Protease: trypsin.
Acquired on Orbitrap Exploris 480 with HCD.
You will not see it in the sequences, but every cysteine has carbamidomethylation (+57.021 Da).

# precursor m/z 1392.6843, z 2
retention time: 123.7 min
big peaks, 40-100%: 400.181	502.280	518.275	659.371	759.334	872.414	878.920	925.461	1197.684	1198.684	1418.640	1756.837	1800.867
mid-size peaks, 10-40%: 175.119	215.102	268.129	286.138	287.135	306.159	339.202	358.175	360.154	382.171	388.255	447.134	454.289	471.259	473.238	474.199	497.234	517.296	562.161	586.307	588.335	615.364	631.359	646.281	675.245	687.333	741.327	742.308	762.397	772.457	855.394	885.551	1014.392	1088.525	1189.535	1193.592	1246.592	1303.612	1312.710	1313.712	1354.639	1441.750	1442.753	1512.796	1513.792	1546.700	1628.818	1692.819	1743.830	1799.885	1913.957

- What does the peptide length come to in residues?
  Residues: 26.

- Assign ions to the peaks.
  y11 13C at 1198.68 | y6 at 659.37 | y11 at 1197.68 | b7 at 759.33 | b4 at 400.18 | b8 at 872.41 | y12 13C at 1313.71 | y5 at 588.34 | y17 at 1799.89 | y12 at 1312.71 | PFD internal at 360.15 | y4 at 517.30 | PFDL internal at 473.24 | TAN internal at 287.14 | b3 at 286.14 | b7-17 at 742.31 | y7 at 772.46 | y3 at 388.26 | y13 13C at 1442.75 | y14 13C at 1513.79 | y13 at 1441.75 | b8-17 at 855.39 | b7-18 at 741.33 | b3-18 at 268.13 | y8 at 885.55 | b2 at 215.10 | y14 at 1512.80 | b5 at 497.23 | NPFD internal at 474.20 | b4-18 at 382.17

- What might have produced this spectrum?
  1. (+42.01)-ATANPFDLLGDDAEDPSQLIAAEQLK - 99%

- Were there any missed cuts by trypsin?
  None.

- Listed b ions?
  b2, b3, b4, b5, b7 and b8.